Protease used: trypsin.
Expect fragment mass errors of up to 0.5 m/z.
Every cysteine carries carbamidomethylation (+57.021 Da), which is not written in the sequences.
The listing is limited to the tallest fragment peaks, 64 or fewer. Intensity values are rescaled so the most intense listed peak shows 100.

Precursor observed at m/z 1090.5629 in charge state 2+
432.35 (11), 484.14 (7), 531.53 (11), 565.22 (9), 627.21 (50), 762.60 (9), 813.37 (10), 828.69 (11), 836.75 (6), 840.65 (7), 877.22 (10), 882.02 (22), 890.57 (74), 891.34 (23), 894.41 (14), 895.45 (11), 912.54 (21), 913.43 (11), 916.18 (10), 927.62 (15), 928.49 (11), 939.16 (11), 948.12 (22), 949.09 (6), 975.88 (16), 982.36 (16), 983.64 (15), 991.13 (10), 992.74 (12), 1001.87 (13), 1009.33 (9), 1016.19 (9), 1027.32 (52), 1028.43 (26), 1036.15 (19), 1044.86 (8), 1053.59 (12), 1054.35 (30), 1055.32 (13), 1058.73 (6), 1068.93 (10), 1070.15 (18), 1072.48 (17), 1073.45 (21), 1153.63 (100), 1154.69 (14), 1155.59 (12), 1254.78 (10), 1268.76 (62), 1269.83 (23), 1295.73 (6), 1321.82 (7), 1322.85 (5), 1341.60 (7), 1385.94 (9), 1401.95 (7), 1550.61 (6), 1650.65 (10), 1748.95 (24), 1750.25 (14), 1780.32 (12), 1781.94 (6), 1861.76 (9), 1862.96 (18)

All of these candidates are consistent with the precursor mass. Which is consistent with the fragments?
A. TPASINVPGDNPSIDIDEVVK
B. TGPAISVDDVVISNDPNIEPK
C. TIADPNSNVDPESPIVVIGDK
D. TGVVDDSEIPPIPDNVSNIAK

Answer: C
Totals of matched b and y ions: 2 for A, 3 for B, 16 for C and 3 for D.

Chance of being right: 99%
Ions assigned: 432.35 = y4; 813.37 = b8; 840.65 = y8; 890.57 = y17(2+); 894.41 = b9-18; 912.54 = b9; 913.43 = b9 13C; 927.62 = y9; 939.16 = y18-18(2+); 948.12 = y18(2+); 983.64 = y19(2+); 1153.63 = y11; 1154.69 = y11 13C; 1268.76 = y12; 1269.83 = y12 13C; 1550.61 = b15; 1748.95 = b17